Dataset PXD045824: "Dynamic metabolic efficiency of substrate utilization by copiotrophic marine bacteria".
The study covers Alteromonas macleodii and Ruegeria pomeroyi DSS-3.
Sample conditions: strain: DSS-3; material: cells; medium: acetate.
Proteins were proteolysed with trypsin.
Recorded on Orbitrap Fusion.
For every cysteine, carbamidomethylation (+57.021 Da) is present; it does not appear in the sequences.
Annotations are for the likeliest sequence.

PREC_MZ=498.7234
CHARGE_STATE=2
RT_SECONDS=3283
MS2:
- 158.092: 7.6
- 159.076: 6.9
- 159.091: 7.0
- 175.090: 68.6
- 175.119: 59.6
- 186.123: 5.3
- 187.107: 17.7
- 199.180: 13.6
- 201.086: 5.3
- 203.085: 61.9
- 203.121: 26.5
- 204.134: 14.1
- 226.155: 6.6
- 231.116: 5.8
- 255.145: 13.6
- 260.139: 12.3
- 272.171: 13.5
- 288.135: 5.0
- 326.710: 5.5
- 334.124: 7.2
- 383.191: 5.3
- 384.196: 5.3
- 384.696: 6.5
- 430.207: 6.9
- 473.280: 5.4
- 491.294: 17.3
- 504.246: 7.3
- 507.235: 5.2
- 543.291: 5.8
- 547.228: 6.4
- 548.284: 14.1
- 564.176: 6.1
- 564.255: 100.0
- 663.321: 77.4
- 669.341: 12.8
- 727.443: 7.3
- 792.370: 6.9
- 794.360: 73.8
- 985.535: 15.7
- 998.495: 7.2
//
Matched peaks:
  175.119 y1
  507.235 y4
  564.255 y5
  663.321 y6
  794.360 y7
  203.085 b2
  334.124 b3
  158.092 y1-NH3
  547.228 y5-NH3
  175.090 a2
  203.121 int. MV-CO
  231.116 int. MV
  288.135 int. MVG
Candidate peptides:
#1 AMMVGNSMR - 0.99
Modified residues: none
Calculated mass: 995.4351 Da
Mass error: -2.8 ppm
Intensity explained: 67%
Bonds covered: 5 of 8
Observed mass: 995.432 Da
Residues the ladder does not order: A1-M2, N6-M8